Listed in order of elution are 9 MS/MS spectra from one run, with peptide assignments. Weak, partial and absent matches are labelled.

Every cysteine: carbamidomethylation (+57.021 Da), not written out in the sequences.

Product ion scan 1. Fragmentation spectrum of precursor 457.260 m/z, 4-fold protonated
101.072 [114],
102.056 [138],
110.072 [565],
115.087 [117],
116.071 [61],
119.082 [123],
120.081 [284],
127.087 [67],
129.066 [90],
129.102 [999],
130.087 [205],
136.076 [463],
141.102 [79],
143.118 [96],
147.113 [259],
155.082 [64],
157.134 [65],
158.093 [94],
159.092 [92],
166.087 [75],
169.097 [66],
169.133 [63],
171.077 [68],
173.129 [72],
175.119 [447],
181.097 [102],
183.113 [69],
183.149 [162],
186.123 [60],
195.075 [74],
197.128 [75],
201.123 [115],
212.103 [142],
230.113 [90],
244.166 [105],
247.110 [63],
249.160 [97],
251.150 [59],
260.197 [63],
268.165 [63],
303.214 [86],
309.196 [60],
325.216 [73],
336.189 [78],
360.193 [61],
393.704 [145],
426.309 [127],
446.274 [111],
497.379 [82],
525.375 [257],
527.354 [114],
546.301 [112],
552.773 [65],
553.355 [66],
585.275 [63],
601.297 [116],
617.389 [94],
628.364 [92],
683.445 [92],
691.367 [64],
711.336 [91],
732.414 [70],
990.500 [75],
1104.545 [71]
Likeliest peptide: KVVVVVPNEEDWKKR at M+1
ID confidence: likely, 65%
Next best: KVVVVVPN(+0.98)EEDWKKR, unlikely, 25%
Taxon: Homo sapiens
Matched peaks under the best match:
102.056,imm. E
158.093,y1-NH3
159.092,imm. W
175.119,y1
303.214,y2
309.196,y4^2
426.309,b4
497.379,a5
525.375,b5
552.773,y8^2
601.297,y9^2
617.389,y4
691.367,y11-H2O^2
732.414,y5
990.500,y7
1104.545,y8

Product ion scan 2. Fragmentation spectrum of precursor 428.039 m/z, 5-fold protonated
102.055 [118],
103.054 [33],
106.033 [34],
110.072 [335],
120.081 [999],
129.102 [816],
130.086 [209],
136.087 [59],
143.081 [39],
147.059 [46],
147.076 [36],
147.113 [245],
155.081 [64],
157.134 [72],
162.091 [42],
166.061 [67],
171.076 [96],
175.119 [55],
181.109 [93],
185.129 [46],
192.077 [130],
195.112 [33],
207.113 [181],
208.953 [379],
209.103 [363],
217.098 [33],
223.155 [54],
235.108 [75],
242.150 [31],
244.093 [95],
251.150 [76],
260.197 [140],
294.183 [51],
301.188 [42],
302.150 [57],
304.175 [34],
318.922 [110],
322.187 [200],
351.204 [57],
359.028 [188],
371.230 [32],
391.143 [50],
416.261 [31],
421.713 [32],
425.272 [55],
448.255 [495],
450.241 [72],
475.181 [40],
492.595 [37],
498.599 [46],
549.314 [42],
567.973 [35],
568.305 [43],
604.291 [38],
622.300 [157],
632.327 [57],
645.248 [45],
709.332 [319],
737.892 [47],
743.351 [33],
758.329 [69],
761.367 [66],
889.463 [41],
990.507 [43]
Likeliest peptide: IAHLAGVKDQLTKENEELK
ID confidence: confident, 99%
PTMs: none | Taxon: Homo sapiens | Stretches of unproven order: I1-A2, A5-V7, K8-L11, N15-E17
Matched peaks:
102.055,imm. E
110.072,imm. H
129.102,y1-H2O
130.086,y1-NH3
147.113,y1
157.134,a2
185.129,b2
242.150,int LAG
260.197,y2
304.175,b3-H2O
322.187,b3
371.230,y3-H2O
567.973,y15^3
568.305,y15^3 isotope
632.327,y5
737.892,y12^2
743.351,y6-H2O
761.367,y6
889.463,y7
990.507,y8

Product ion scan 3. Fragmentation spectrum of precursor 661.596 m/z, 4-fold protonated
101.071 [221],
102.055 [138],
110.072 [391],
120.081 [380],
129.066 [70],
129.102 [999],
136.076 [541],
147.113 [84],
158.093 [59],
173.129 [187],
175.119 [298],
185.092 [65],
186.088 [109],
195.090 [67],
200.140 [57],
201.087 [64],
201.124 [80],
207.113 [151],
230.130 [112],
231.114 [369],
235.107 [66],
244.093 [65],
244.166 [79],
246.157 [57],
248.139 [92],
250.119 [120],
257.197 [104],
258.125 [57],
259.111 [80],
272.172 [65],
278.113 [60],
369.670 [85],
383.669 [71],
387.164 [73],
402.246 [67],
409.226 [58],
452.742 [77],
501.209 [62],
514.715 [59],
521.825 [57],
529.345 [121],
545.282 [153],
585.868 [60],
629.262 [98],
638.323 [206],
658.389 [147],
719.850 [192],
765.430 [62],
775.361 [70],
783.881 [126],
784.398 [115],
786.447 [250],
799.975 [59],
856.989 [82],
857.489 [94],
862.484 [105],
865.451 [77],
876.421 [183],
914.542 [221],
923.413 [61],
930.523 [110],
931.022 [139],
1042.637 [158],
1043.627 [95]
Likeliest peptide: QFQDAGHFDAENIKKKQEALVAR
ID confidence: probable, 90%
PTMs: none | Taxon: Homo sapiens | Stretches of unproven order: Q1-H7, D9-I13, A19-V21
Matched peaks:
101.071,a1
102.055,imm. E
110.072,imm. H
120.081,imm. F
158.093,y1-NH3
175.119,y1
244.093,int DAG
246.157,y2
248.139,a2
258.125,b2-H2O
259.111,b2-NH3
383.669,b7-H2O^2
387.164,b3-NH3
501.209,b4-H2O
514.715,b9-H2O^2
521.825,y9^2
529.345,y5
585.868,y10^2
629.262,b6-H2O
658.389,y6
786.447,y7
856.989,y15^2
857.489,y15^2 isotope
914.542,y8
930.523,y16^2
931.022,y16^2 isotope
1042.637,y9

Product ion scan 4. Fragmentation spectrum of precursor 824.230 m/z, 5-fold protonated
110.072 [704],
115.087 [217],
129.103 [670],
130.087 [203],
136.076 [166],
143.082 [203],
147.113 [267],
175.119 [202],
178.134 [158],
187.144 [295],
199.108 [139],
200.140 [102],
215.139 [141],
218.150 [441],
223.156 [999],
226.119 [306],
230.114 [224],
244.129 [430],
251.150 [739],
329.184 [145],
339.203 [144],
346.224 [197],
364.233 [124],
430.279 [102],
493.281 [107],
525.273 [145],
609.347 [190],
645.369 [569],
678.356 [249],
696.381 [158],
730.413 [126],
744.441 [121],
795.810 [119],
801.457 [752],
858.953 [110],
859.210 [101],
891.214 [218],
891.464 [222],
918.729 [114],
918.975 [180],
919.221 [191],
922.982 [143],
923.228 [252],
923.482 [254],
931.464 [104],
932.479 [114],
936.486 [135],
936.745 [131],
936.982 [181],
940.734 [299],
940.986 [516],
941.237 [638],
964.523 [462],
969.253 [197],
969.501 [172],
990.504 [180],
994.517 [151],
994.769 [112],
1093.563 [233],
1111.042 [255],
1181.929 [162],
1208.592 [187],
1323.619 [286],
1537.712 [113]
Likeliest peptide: AATLAQELEKFN(+0.98)RDQKADQDRLDLEERKKVETEAK
ID confidence: unlikely, 25%
Next best: AATLAQ(+0.98)ELEKFNRDQKADQDRLDLEERKKVETEAK, unlikely, 15%; AATLAQELEKFNRDQ(+0.98)KADQDRLDLEERKKVETEAK, unlikely, 10%; AATLAQELEKFNRDQKADQ(+0.98)DRLDLEERKKVETEAK, unlikely, 5%
Matched peaks under the best match:
115.087,a2
129.103,y1-H2O
130.087,y1-NH3
143.082,b2
147.113,y1
200.140,y2-H2O
218.150,y2
226.119,b3-H2O
244.129,b3
329.184,y3-H2O
339.203,b4-H2O
609.347,y10^2
696.381,y17^3
730.413,y12^2
795.810,y33^5
922.982,b16^2
923.482,b16^2 isotope

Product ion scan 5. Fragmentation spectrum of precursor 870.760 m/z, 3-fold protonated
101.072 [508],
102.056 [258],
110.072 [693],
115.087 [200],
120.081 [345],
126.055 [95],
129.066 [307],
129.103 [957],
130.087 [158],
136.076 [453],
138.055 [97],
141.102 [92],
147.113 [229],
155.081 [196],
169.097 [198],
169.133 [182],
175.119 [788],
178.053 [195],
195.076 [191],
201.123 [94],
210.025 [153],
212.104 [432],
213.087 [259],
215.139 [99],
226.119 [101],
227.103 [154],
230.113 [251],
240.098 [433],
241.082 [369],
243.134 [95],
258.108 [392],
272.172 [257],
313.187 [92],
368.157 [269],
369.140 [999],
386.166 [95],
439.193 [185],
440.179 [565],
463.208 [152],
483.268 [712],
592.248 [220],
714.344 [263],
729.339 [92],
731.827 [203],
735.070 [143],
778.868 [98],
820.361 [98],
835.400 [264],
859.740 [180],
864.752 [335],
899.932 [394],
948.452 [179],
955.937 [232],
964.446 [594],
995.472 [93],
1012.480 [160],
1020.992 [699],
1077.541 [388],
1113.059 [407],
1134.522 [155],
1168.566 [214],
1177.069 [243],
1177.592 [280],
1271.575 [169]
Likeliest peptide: QEQALLEEIERHGEKVEECQR
ID confidence: confident, 99%
PTMs: only the fixed ones | Taxon: Homo sapiens | Stretches of unproven order: Q1-E2, G13-E14, V16-E17, C19-Q20
Matched peaks:
101.072,a1
102.056,imm. E
110.072,imm. H
175.119,y1
215.139,int LE-CO
230.113,a2
240.098,b2-H2O
241.082,b2-NH3
243.134,int LE
258.108,b2
313.187,int QAL
368.157,b3-H2O
369.140,b3-NH3
386.166,b3
439.193,b4-H2O
440.179,b4-NH3
463.208,y3
592.248,y4
714.344,y11^2
778.868,y12^2
820.361,y6
835.400,y13^2
864.752,parent-H2O^3
899.932,y14^2
948.452,y7
955.937,y15-NH3^2
964.446,y15^2
1012.480,y16-NH3^2
1020.992,y16^2
1077.541,y17^2
1113.059,y18^2
1134.522,y9
1168.566,y19-NH3^2
1177.069,y19^2
1271.575,y10

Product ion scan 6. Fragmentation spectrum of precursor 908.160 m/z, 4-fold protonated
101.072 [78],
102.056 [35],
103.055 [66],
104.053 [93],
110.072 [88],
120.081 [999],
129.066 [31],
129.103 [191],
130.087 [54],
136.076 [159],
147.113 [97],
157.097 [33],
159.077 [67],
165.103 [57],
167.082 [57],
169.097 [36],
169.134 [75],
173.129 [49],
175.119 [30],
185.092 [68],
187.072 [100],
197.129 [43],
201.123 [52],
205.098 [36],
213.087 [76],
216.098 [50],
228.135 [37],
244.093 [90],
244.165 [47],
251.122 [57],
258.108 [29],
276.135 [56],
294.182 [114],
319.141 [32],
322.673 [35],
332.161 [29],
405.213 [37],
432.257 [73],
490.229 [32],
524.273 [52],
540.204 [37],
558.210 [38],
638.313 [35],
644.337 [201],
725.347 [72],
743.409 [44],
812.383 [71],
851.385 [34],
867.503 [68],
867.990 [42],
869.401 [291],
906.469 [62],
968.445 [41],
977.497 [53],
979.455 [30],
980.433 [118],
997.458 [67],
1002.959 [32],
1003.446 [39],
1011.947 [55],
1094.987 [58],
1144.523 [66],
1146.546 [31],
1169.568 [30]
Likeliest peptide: FGNTEQGFKFGHVDQENSPSFMFQGSSNTEFK at M+1
ID confidence: probable, 90%
PTMs: none | Taxon: Homo sapiens | Stretches of unproven order: F1-G2, T4-N17, P19-M22, T29-E30
Matched peaks:
101.072,imm. Q
102.056,imm. E
104.053,imm. M
110.072,imm. H
120.081,imm. F
129.103,y1-H2O
130.087,y1-NH3
147.113,y1
157.097,int SP-CO
167.082,int SP-H2O
185.092,int SP
205.098,b2
216.098,int NT
244.093,int DQ
258.108,int EQ
276.135,int FQ
294.182,y2
319.141,b3
332.161,int PSF
405.213,y3-H2O
490.229,y9-H2O^2
524.273,y4
638.313,y5
725.347,y6
812.383,y7
851.385,y8-H2O
869.401,y8
968.445,b17^2
979.455,y9-H2O
980.433,y9-NH3
997.458,y9
1002.959,b18-H2O^2
1003.446,b18-NH3^2
1011.947,b18^2
1094.987,b20-H2O^2
1144.523,y10

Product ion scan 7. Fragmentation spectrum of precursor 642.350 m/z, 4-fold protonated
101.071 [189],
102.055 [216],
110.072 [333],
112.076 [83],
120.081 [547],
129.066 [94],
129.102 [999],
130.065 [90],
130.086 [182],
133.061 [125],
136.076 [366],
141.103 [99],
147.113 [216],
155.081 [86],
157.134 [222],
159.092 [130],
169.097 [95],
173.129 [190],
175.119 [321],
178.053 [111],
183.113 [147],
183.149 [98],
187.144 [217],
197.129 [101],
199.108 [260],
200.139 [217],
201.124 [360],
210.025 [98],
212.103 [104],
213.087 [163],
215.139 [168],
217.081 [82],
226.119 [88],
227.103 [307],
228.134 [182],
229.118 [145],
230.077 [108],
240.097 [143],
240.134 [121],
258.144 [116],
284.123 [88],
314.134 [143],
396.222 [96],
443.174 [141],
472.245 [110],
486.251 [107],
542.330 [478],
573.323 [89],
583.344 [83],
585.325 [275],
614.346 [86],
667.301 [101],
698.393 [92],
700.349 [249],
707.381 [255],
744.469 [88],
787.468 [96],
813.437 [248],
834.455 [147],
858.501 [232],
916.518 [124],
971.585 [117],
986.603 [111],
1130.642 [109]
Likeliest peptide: DIKEVDILNLPESELSTKPGLQK
ID confidence: probable, 90%
PTMs: none | Taxon: Homo sapiens | Stretches of unproven order: D1-I2, K3-E4, L8-L10, P11-E14, S16-K18, P19-Q22
Matched peaks:
101.071,imm. Q
102.055,imm. E
129.102,y1-H2O
130.086,y1-NH3
147.113,y1
201.124,a2
229.118,b2
258.144,y2-NH3
314.134,int PES
396.222,int PGLQ
443.174,int PESE
486.251,b4
542.330,y5
585.325,b5
700.349,b6
707.381,y13^2
813.437,b7
858.501,y8
971.585,y9

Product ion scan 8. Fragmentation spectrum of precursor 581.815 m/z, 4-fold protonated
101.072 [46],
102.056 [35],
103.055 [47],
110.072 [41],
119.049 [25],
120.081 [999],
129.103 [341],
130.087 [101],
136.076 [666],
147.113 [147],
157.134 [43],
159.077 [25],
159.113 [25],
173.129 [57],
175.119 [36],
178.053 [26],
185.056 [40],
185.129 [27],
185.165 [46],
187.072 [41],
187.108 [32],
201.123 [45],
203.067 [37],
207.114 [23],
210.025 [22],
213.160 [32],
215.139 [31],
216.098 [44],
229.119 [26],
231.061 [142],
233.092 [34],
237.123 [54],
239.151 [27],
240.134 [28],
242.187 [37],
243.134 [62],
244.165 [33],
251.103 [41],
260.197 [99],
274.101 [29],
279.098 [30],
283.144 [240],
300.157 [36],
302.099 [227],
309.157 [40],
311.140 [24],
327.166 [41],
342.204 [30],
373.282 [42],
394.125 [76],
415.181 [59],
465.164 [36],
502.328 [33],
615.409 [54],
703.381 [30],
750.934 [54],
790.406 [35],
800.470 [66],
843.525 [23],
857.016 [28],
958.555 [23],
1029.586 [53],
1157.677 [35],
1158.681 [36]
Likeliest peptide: FYDDAIVSQKKADEVLEILK
ID confidence: confident, 99%
PTMs: none | Taxon: Homo sapiens | Stretches of unproven order: F1-Y2, D3-A5, S8-K10, E14-V15
Matched peaks:
101.072,imm. Q
102.056,imm. E
120.081,imm. F
129.103,y1-H2O
130.087,y1-NH3
136.076,imm. Y
147.113,y1
157.134,int AI-CO
159.077,int DA-CO
159.113,int VS-CO
185.129,int AI
185.165,int IV-CO
187.072,int DA
187.108,int VS
201.123,int EV-CO
203.067,int DD-CO
213.160,int IV
215.139,int LE-CO
216.098,int SQ
229.119,int EV
231.061,int DD
242.187,y2-H2O
243.134,int LE
251.103,int YD-CO
260.197,y2
279.098,int YD
283.144,a2
300.157,int DAI
302.099,int DDA
311.140,b2
342.204,int EVL
373.282,y3
394.125,int YDD
415.181,int DDAI
465.164,int YDDA
502.328,y4
615.409,y5
750.934,y13^2
800.470,y14^2
843.525,y7
857.016,y15^2
958.555,y8
1029.586,y9
1157.677,y10
1158.681,y10 isotope

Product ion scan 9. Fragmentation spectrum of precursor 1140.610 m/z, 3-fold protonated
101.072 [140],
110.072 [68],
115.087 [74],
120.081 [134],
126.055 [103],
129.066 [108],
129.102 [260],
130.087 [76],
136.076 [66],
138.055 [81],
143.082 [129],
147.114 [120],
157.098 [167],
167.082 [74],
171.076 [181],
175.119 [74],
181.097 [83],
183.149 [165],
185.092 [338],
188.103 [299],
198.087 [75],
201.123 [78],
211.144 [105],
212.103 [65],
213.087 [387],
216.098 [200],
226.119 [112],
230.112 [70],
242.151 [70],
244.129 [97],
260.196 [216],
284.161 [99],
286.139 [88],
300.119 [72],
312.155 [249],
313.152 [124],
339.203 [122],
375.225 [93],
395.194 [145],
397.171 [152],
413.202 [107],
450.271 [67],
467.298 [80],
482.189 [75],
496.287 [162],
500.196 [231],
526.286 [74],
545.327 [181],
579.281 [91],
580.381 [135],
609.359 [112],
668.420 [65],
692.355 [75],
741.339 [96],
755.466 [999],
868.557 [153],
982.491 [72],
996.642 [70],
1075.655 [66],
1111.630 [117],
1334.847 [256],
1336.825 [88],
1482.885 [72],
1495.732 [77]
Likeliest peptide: NTPSPDVTLGTNPGTEDIQFPIQKIPLGLDLK at M+1
ID confidence: probable, 90%
PTMs: none | Taxon: Homo sapiens | Stretches of unproven order: N1-T2, S4-G10, T11-N12, P13-F20, P21-Q23, P26-L27, G28-L29
Matched peaks:
101.072,imm. Q
120.081,imm. F
129.102,y1-H2O
130.087,y1-NH3
147.114,y1
188.103,a2
198.087,b2-H2O
216.098,b2
260.196,y2
286.139,int TPS
300.119,int SPD
312.155,int PDV
313.152,b3
339.203,int PIQ
375.225,y3
397.171,int PSPD
413.202,int PDVT
467.298,int PIQK
526.286,int PDVTL
545.327,y5
580.381,int PIQKI
609.359,int PLGLDL
755.466,y7
868.557,y8
982.491,b10
996.642,y9
1111.630,y20^2
1334.847,y12

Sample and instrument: The sample comes from Homo sapiens. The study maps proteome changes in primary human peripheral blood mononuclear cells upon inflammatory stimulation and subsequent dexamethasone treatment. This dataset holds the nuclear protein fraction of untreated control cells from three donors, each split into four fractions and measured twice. The sample: material: peripheral blood mononuclear cells; treatment: untreated control; extract: nuclear proteins; method: Q Exactive LC-MS/MS. Protease: trypsin. The peptide ions were fragmented by HCD.